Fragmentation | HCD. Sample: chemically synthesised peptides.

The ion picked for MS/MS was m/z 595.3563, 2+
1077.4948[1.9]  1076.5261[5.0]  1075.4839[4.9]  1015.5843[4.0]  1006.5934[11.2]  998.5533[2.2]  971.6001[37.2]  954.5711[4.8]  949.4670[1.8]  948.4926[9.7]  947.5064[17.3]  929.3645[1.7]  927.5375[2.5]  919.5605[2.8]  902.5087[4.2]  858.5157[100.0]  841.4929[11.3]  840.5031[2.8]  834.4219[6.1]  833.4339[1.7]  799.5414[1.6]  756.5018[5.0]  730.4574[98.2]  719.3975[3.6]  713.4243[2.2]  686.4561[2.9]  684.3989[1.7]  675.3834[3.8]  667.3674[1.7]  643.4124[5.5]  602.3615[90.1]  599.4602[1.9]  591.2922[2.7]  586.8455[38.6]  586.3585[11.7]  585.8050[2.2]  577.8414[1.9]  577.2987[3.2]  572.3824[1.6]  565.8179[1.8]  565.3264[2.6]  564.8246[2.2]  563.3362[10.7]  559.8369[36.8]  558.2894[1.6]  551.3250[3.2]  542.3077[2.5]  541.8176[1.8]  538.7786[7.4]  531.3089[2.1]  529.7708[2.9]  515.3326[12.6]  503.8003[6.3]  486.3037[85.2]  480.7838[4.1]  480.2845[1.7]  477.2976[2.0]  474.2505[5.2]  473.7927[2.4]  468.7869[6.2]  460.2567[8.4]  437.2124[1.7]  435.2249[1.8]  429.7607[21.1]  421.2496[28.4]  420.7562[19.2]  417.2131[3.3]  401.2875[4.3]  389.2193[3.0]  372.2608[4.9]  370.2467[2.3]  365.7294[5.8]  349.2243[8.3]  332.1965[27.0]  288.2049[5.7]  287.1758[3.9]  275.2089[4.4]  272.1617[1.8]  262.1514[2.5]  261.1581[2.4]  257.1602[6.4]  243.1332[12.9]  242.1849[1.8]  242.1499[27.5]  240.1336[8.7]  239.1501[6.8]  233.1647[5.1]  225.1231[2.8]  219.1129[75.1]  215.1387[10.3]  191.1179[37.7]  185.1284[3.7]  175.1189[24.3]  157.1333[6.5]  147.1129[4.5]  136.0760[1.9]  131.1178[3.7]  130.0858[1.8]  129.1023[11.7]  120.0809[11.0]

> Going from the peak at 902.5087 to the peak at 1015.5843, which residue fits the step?
The distance between the peaks is 113.0756, which fits the residue mass of leucine or isoleucine (L/I), 113.0841.

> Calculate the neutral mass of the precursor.
M = (m/z − 1.00728) × 2 = 1188.698 Da.

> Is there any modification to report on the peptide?
No, there is none to report.

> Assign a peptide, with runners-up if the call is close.
- AFIQKSNLIR | 99%

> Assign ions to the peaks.
y1 = 175.1189 | y2 = 288.2049 | y3 = 401.2875 | y4 = 515.3326 | y5 = 602.3615 | y6 = 730.4574 | y6++ = 365.7294 | y7 = 858.5157 | y7++ = 429.7607 | y8 = 971.6001 | y8++ = 486.3037 | y9++ = 559.8369 | b2 = 219.1129 | b3 = 332.1965 | b4 = 460.2567 | b6 = 675.3834 | b8 = 902.5087 | b9 = 1015.5843 | y6-NH3 = 713.4243 | y7-H2O = 840.5031 | y7-NH3 = 841.4929 | y7-H2O++ = 420.7562 | y7-NH3++ = 421.2496 | y8-NH3 = 954.5711 | y8-H2O++ = 477.2976 | y9-NH3++ = 551.3250 | a2 = 191.1179 | parent-NH3++ = 586.8455 | int FI-CO = 233.1647 | int IQ = 242.1499 | int QK = 257.1602 | int FI = 261.1581 | int IQK = 370.2467 | int FIQ = 389.2193 | Imm-F = 120.0809

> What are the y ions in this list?
y1, y2, y3, y4, y5, y6, y7, y8 and y9.

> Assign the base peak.
The ion y7 gives the peak at m/z 858.5157; it corresponds to the last 7 residues (QKSNLIR), charge 1+.